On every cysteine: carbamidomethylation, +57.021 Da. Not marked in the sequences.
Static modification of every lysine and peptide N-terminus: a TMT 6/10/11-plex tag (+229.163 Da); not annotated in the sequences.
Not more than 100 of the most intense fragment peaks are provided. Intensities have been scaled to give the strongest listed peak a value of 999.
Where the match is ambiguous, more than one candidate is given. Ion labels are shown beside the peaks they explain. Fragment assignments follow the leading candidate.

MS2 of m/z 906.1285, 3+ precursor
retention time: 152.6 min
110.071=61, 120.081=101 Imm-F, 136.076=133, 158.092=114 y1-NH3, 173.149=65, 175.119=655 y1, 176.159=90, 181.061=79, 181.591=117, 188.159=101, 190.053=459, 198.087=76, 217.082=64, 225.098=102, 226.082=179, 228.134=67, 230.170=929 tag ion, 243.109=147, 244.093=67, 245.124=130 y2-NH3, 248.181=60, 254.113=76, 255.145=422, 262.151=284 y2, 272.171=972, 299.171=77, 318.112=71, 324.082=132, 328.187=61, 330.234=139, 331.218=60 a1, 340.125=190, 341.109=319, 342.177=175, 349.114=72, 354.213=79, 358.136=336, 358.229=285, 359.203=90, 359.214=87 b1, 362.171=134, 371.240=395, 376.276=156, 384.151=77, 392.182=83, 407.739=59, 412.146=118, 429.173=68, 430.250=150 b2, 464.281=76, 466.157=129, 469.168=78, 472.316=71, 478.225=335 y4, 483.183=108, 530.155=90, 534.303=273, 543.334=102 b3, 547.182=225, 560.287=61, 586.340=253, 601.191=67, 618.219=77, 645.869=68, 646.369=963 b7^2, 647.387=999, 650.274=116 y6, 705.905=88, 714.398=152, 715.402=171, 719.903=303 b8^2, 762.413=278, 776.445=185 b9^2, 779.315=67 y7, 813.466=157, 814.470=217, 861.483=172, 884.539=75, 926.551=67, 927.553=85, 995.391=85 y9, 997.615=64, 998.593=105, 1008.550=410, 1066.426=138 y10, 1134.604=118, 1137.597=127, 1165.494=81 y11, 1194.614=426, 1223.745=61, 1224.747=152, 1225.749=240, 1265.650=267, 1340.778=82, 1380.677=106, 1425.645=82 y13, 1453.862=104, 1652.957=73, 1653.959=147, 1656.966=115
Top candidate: EALKEFDFLVASEEGDSESR
Estimated confidence: 0.99
Modified residues: only the fixed ones; Chemical formula: C113[13C]8H188N26[15N]2O42; Mass error: -0.3 ppm; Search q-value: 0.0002; Neutral mass: 2715.364 Da; Order taken from the database: K4-D7, S12-E13, G15-D16, S17-E18
Further peaks fit a co-eluting peptide: QLDQVIAINLLPSR, charge 2, m/z 905.04; its peaks: y3 359.20, b3 586.34, b4 714.40, b5 813.47, b6 926.55, y11 1223.75

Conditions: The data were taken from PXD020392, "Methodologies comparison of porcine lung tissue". The material is from Sus scrofa domesticus. Experimental condition: material: lung tissue; tmt mix: control and hydrogen sulfide inhalation lung samples; fraction: fraction 4. Peptides were generated by digestion with trypsin. Data were collected with HCD fragmentation on Orbitrap Fusion Lumos.